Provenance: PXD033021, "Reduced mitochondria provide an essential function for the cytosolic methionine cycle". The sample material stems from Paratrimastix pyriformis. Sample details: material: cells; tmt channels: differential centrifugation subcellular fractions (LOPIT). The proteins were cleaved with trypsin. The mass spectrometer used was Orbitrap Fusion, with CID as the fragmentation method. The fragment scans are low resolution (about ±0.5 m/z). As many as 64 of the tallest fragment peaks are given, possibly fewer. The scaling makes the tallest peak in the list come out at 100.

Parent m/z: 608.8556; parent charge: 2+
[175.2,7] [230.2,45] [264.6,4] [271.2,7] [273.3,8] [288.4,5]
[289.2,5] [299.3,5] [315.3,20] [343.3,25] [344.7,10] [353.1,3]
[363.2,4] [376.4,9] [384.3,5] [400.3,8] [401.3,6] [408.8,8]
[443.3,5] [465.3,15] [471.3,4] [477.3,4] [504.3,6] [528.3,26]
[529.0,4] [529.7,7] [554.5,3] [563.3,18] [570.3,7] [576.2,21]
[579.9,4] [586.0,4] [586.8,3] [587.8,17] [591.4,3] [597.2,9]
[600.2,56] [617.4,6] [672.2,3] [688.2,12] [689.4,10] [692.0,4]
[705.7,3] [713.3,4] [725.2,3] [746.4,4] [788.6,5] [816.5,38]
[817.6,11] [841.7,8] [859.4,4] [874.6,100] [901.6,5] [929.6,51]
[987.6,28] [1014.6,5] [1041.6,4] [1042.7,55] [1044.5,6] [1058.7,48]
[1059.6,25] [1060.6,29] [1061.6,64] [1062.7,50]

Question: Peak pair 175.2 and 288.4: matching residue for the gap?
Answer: The distance between the peaks is 113.2, which fits the residue mass of leucine or isoleucine (L/I), 113.1.

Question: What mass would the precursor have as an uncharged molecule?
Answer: 1215.697 Da, calculated as (m/z − 1.00728) × 2.

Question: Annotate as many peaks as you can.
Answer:
175.2,y1
288.4,y2
874.6,y7
343.3,b1
400.3,b2
528.3,b3
688.2,b4
816.5,b5
929.6,b6
1042.7,b7
271.2,y2-NH3
384.3,y3-NH3
315.3,a1
901.6,a6
600.2,p-H2O++

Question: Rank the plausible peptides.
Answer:
1. [+229.1629]-IGQC[+57.0215]QLLR (confidence 99%)